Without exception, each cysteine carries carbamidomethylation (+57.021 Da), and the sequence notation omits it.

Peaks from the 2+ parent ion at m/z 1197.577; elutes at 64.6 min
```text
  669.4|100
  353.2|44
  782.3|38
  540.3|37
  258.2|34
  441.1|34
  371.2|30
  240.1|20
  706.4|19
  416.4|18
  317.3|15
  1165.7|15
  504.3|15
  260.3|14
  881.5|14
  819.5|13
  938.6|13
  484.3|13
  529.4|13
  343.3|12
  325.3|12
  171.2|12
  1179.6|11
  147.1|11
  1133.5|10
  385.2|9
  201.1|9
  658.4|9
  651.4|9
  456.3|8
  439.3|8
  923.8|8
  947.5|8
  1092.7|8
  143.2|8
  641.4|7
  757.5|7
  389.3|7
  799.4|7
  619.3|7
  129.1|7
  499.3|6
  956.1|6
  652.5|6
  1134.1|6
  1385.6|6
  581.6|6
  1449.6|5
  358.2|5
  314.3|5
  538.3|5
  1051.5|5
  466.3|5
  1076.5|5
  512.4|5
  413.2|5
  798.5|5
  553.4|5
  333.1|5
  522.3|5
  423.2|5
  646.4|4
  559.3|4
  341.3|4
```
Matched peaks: y1-H2O = 129.1 | a2 = 143.2 | y1 = 147.1 | b2 = 171.2 | b3-H2O = 240.1 | b3 = 258.2 | y2 = 260.3 | a4 = 343.3 | b4-H2O = 353.2 | b4 = 371.2 | y3 = 389.3 | a5 = 456.3 | b5-H2O = 466.3 | b5 = 484.3 | y4 = 504.3 | y5 = 619.3 | a7 = 641.4 | b7-H2O = 651.4 | b7 = 669.4 | y6 = 706.4 | b8-H2O = 798.5 | b8-NH3 = 799.4 | y7 = 819.5 | y8 = 947.5 | y16^2 = 956.1 | y9 = 1076.5 | y12 = 1449.6
Putative peptide: AVSLINAM(+15.99)EPEM(+15.99)EKLSDDELK, confident, 99%
Modified residues: oxidation on M8 and oxidation on M12
Chemical formula: C100H168N24O39S2
Monoisotopic mass: 2393.1342 Da
Explained intensity: 53%
Neutral mass: 2393.139 Da
Residues the ladder does not order: A1-V2, N6-A7, M8-E9, P10-M12

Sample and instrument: Organism: Salmonella phage SPN3US. Sample details: material: cells; medium: M9CA medium with glucose. The peptides result from digestion with trypsin. Note that the instrument was Orbitrap Fusion Lumos. Fragment m/z values are accurate only to about 0.5.